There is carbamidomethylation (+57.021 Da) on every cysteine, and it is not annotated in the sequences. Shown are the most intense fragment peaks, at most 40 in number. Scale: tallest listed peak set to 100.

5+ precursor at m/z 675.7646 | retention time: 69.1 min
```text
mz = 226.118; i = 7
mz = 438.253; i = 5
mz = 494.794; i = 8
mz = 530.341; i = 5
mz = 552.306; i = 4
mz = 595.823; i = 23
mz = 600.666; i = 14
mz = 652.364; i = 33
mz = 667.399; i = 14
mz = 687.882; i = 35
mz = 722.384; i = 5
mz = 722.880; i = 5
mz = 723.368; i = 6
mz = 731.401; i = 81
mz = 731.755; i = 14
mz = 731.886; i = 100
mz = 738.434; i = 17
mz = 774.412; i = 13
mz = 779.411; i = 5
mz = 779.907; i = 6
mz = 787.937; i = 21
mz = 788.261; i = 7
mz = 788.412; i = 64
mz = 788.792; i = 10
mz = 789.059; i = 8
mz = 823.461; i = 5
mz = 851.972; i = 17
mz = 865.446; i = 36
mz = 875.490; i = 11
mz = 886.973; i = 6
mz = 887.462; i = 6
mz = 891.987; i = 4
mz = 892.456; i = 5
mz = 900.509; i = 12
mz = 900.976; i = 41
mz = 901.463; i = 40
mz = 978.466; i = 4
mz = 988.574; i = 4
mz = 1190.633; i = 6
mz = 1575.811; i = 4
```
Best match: KVADALANAAGHLDDLPGALSALSDLHAHK[GG]LR
P(correct): 0.90
Competing matches: none close
Modified residues: a diglycine remnant of ubiquitin on K30 | Molecular formula: C146H240N46O46 | Monoisotopic mass: 3373.7855 Da | Intensity explained: 70% | Bonds covered: 14 of 31 | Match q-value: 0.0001 | Residues the ladder does not order: K1-L16, K30-R32
Labelled peaks: {"int. PGA": 226.118, "y(6)++": 438.253, "y(7)++": 494.794, "y(3)": 530.341, "y(8)++": 552.306, "y(9)++": 595.823, "y(16)+++": 600.666, "y(10)++": 652.364, "y(4)": 667.399, "y(11)++": 687.882, "y(12)-H2O++": 722.384, "y(12)-NH3++": 722.880, "y(12)++": 731.401, "y(5)": 738.434, "b(16)-H2O++": 779.411, "b(16)-NH3++": 779.907, "y(13)++": 787.937, "b(16)++": 788.412, "y(14)++": 823.461, "y(15)++": 851.972, "b(18)++": 865.446, "y(6)": 875.490, "y(16)-NH3++": 891.987, "b(19)-NH3++": 892.456, "y(16)++": 900.509, "b(19)++": 900.976, "y(7)": 988.574, "y(9)": 1190.633, "b(16)": 1575.811}

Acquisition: Species sampled: Mus musculus. Recorded for this sample: material: tibialis anterior muscle (pooled); extract: diGly (K-ε-GG) ubiquitin remnant peptide enrichment. The digestion used trypsin. The spectra come from Orbitrap Fusion Lumos, and fragmentation was by HCD.